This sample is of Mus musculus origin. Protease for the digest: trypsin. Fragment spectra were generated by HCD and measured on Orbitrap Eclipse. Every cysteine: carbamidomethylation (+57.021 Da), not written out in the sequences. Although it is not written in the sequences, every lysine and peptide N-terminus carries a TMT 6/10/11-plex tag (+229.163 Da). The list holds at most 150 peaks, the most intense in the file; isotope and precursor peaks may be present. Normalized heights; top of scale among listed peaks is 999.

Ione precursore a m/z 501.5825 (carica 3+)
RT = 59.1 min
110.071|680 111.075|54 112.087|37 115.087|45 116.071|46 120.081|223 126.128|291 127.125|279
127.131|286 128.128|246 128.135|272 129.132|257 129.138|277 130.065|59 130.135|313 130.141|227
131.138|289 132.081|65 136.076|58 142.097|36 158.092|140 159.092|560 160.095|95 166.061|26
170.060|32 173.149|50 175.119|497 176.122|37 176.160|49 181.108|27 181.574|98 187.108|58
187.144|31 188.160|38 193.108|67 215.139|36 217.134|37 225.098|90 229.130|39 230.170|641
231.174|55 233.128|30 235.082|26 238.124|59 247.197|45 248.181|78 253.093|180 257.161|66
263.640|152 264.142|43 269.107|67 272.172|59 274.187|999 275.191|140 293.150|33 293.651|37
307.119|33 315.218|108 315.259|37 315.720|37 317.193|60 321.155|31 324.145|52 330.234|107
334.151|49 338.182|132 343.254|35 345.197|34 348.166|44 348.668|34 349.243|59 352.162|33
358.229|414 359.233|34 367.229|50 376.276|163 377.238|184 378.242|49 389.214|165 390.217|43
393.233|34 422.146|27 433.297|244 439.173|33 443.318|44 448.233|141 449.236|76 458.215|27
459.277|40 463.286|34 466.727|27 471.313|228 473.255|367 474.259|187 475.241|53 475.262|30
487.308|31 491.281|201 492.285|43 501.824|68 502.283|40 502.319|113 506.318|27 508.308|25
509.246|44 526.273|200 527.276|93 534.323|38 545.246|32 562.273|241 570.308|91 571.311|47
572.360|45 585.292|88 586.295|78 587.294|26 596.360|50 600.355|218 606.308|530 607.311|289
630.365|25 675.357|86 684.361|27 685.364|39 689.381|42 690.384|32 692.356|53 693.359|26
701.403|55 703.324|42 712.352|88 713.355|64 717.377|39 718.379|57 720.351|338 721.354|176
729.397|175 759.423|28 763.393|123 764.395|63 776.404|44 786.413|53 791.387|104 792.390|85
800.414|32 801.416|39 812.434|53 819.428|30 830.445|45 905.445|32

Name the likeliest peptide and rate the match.
FNDNAWHDVR [0.99]

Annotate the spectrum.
[(110.071, "imm(H)"), (111.075, "imm(H) M+1"), (112.087, "imm(R-NH3)"), (120.081, "imm(F)"), (126.128, "reporter"), (127.125, "reporter"), (127.131, "reporter"), (128.128, "reporter"), (128.135, "reporter"), (129.132, "reporter"), (129.138, "reporter"), (130.135, "reporter"), (130.141, "reporter"), (131.138, "reporter"), (158.092, "y(1)-NH3"), (159.092, "imm(W)"), (160.095, "imm(W) M+1"), (175.119, "y(1)"), (176.122, "y(1) M+1"), (225.098, "int HD-CO"), (230.170, "whole tag"), (231.174, "whole tag M+1"), (253.093, "int HD"), (257.161, "y(2)-NH3"), (263.640, "y(4)(2+)"), (264.142, "y(4)(2+) M+1"), (274.187, "y(2)"), (275.191, "y(2) M+1"), (324.145, "int WH"), (348.166, "y(5)-NH3(2+)"), (348.668, "y(5)-NH3(2+) M+1"), (349.243, "a(1)"), (352.162, "int HDV"), (377.238, "b(1)"), (378.242, "b(1) M+1"), (389.214, "y(3)"), (390.217, "y(3) M+1"), (439.173, "int WHD"), (463.286, "a(2)"), (491.281, "b(2)"), (492.285, "b(2) M+1"), (509.246, "y(4)-NH3"), (526.273, "y(4)"), (527.276, "y(4) M+1"), (606.308, "b(3)"), (607.311, "b(3) M+1"), (692.356, "a(4)"), (693.359, "a(4) M+1"), (703.324, "b(4)-NH3"), (712.352, "y(5)"), (713.355, "y(5) M+1"), (720.351, "b(4)"), (721.354, "b(4) M+1"), (763.393, "a(5)"), (764.395, "a(5) M+1"), (791.387, "b(5)"), (792.390, "b(5) M+1")]
Probably mixed in: QDPFTVHMAAR, charge 3, m/z 501.26; its peaks: y(3) 317.193, y(4) 448.233, b(2) 473.255, b(3) 570.308, y(5) 585.292, y(6) 684.361, b(4) 717.377